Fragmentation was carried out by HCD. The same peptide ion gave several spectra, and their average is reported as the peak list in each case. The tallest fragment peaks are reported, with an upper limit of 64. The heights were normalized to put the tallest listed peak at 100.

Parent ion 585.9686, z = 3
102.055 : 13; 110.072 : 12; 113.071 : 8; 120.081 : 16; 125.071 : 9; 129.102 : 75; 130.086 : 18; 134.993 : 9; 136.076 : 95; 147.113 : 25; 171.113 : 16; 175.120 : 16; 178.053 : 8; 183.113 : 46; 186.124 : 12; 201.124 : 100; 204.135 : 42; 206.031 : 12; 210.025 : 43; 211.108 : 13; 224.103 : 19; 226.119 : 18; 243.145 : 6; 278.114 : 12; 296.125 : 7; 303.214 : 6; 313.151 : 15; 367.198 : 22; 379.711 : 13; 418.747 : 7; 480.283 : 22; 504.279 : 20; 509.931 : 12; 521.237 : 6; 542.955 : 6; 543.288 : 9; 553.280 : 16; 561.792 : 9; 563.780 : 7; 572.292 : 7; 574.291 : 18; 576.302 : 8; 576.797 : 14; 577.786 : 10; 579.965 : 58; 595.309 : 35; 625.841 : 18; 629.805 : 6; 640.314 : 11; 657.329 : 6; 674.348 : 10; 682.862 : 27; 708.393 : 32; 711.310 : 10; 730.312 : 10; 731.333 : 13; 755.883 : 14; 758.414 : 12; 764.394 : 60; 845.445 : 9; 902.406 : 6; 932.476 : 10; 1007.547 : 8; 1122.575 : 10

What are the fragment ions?
102.055 = a1, 129.102 = y1-H2O, 130.086 = y1-NH3, 136.076 = immonium Y, 147.113 = y1, 186.124 = y2-H2O, 201.124 = a2, 204.135 = y2, 211.108 = b2-H2O, 243.145 = NK internal, 278.114 = YN internal, 367.198 = y3, 418.747 = y7++, 480.283 = y4, 504.279 = y9++, 509.931 = y13+++, 521.237 = YNKD internal, 542.955 = y14+++, 543.288 = y14+++ 13C, 553.280 = y10-NH3++, 561.792 = y10++, 572.292 = b10-H2O++, 579.965 = p-H2O+++, 595.309 = y5, 625.841 = y11++, 629.805 = b11-H2O++, 674.348 = y12-NH3++, 682.862 = y12++, 708.393 = y6, 731.333 = b6-H2O, 755.883 = y13-NH3++, 764.394 = y13++, 902.406 = b8-H2O, 1007.547 = y9, 1122.575 = y10

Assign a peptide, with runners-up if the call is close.
#1 EVYNKDGNKLDLYGK (0.99)